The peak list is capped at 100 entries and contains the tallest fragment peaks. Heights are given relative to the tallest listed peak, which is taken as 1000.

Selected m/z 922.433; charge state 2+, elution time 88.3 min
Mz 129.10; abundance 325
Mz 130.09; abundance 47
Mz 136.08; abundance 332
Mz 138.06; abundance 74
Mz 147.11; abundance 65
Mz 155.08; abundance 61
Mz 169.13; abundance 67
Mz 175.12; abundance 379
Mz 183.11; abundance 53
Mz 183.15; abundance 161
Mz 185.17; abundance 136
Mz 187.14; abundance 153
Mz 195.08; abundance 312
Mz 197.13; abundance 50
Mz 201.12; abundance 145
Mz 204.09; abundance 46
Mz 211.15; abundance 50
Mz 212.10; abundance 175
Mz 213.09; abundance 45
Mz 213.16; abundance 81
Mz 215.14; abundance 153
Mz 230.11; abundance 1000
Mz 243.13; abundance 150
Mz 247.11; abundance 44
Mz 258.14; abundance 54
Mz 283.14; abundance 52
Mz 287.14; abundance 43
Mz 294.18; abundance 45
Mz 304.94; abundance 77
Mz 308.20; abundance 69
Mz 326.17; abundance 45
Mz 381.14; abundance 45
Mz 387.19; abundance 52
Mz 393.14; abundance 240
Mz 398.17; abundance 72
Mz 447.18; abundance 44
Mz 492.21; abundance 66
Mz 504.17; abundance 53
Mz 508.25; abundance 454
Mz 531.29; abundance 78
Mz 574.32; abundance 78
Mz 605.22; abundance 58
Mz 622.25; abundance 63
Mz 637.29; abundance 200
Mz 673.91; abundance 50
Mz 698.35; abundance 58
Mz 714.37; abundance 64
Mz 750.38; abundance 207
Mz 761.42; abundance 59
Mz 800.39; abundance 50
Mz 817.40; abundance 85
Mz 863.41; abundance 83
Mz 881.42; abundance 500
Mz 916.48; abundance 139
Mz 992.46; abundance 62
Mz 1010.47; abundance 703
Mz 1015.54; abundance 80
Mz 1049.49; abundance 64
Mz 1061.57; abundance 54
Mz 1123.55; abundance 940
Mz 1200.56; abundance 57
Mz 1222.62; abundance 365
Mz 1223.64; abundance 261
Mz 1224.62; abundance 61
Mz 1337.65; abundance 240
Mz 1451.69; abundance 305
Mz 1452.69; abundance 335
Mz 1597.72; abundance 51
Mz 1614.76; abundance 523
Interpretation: TQYNDVLEMLEGFER [very high, 99%]
Backbone bonds with an ion: 11 of 14
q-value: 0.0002
Organism: Dreissena polymorpha
Precursor neutral mass: 1842.851 Da
Interpreted peaks:
y1 175.12
y4 508.25
y5 637.29
y6 750.38
y7 881.42
y8 1010.47
y9 1123.55
y10 1222.62
y11 1337.65
y12 1451.69
y13 1614.76
b2 230.11
b5 622.25
y2-NH3 287.14
y7-H2O 863.41
y8-H2O 992.46
y13-NH3 1597.72
b2-H2O 212.10
b2-NH3 213.09
b5-NH3 605.22
int VL-CO 185.17
int VL 213.16
int LE-CO 215.14
int LE 243.13
int YND 393.14
int YNDV 492.21
immonium Y 136.08
y12 isotope 1452.69

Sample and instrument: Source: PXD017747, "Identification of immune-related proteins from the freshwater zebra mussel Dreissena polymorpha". Sample: Dreissena polymorpha. Proteins were subjected to digestion with trypsin. Mass spectrometer: Q Exactive HF.